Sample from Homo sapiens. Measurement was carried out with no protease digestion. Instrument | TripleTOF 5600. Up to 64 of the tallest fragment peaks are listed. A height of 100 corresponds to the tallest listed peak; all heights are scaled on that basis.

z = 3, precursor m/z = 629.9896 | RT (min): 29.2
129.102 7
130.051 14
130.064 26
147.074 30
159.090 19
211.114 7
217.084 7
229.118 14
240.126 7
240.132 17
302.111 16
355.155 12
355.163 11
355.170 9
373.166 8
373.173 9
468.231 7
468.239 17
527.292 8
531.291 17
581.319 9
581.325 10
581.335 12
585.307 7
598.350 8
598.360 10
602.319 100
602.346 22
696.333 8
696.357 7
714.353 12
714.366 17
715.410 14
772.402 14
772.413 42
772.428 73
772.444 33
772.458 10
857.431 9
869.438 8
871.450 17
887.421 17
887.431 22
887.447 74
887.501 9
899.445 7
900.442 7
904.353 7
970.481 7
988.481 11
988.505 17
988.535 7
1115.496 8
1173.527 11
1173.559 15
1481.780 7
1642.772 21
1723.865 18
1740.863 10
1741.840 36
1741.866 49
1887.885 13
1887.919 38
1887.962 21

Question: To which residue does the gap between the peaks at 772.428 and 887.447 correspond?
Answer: Measured gap 115.019 versus residue mass 115.027: a match to aspartate (D).

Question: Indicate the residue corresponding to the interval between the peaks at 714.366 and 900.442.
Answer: Difference 186.076, in line with tryptophan (W) (residue mass 186.079).

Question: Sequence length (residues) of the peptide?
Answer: 16 amino acid residues.

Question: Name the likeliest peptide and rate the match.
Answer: {"EKDLIDWTDGIAREVQ": "99%"}

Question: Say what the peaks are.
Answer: y1 147.07; y4 531.29; y5 602.32; y6 715.41; y7 772.43; y8 887.45; y9 988.51; b3 373.17; b6 714.37; b7 900.44; b10 1173.53; b15 1741.87; b15(2+) 871.45; y1-NH3 130.05; y2-NH3 229.12; y5-NH3 585.31; y8-H2O 869.44; y9-H2O 970.48; y15-H2O 1740.86; b2-H2O 240.13; b3-H2O 355.16; b4-H2O 468.24; b5-H2O 581.33; b6-H2O 696.36; b15-H2O 1723.87; int(DW) 302.11; W immonium 159.09

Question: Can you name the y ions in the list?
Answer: y1, y4, y5, y6, y7, y8 and y9.